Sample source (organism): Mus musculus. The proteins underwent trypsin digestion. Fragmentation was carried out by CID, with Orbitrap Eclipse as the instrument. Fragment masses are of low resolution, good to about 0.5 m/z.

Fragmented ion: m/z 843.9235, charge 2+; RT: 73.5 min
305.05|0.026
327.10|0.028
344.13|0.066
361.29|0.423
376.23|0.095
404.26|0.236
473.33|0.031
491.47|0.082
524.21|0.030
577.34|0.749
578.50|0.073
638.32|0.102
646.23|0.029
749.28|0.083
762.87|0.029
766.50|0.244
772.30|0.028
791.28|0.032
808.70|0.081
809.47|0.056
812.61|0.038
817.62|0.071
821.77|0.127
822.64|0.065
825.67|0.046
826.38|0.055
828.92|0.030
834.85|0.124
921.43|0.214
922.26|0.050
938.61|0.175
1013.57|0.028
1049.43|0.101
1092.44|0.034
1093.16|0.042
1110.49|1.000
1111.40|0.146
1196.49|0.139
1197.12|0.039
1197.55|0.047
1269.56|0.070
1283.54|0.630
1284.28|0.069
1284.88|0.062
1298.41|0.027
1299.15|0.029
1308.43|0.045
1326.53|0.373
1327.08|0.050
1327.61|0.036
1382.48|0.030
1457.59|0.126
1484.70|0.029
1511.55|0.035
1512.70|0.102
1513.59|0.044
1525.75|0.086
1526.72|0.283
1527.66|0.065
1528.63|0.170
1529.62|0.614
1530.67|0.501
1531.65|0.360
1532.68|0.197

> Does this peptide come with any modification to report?
Yes. Modification(s): a TMTpro tag on the N-terminus.

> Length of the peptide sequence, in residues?
It has 12 residues.

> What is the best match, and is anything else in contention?
[TMTpro]-VSFQATGDSEWR, probability 0.99

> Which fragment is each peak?
y2 361.29
y4 577.34
y6 749.28
y8 921.43
y9 1049.43
y10 1196.49
y11 1283.54
b1 404.26
b2 491.47
b3 638.32
b4 766.50
b6 938.61
b8 1110.49
b9 1197.55
b10 1326.53
b11 1512.70
y2-NH3 344.13
b2-H2O 473.33
a1 376.23
a11 1484.70
precursor-H2O 2+ 834.85
y4 isotope 578.50
y8 isotope 922.26
b8 isotope 1111.40
b11 isotope 1513.59

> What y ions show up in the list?
y2, y4, y6, y8, y9, y10 and y11.

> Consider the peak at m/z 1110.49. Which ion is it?
The signal at m/z 1110.49 corresponds to b8, namely the first 8 residues (VSFQATGD), charge 1+.

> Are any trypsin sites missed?
None.

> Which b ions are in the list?
b1, b2, b3, b4, b6, b8, b9, b10 and b11.